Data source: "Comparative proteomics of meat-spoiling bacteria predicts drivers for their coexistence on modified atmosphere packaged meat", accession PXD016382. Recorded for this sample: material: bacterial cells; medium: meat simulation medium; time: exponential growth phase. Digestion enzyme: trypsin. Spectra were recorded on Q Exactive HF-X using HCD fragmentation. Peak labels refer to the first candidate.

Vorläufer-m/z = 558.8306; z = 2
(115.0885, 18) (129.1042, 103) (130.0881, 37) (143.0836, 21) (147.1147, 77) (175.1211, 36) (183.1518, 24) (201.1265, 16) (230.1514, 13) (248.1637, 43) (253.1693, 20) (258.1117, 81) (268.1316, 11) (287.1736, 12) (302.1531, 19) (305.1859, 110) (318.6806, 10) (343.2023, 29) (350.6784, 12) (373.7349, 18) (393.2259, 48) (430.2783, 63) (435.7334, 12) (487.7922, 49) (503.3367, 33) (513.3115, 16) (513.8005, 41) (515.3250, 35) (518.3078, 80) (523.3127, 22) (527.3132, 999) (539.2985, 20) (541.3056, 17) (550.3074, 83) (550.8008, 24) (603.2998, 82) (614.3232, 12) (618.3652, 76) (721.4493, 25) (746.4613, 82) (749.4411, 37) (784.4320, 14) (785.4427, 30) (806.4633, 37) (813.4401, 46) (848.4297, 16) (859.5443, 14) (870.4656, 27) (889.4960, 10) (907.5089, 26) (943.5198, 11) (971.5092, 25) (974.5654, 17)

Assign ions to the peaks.
175.1211 is y1 +R | 503.3367 is y4 +VTK | 618.3652 is y5 +D | 746.4613 is y6 +K | 373.7349 is y6(2+) | 859.5443 is y7 +I | 430.2783 is y7(2+) | 487.7922 is y8(2+) +D | 523.3127 is y9(2+) +A | 143.0836 is b2 +AA | 258.1117 is b3 +D | 614.3232 is b6 +IKD | 115.0885 is a2 | 343.2023 is int(KDV)

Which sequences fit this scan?
AADIKDVTKR
Match confidence: almost certain

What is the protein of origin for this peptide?
Phosphoenolpyruvate-protein phosphotransferase (ptsP, A0A5F0N0H4, Carnobacterium divergens), residues 129 to 138; number of other genes with the same peptide: 1.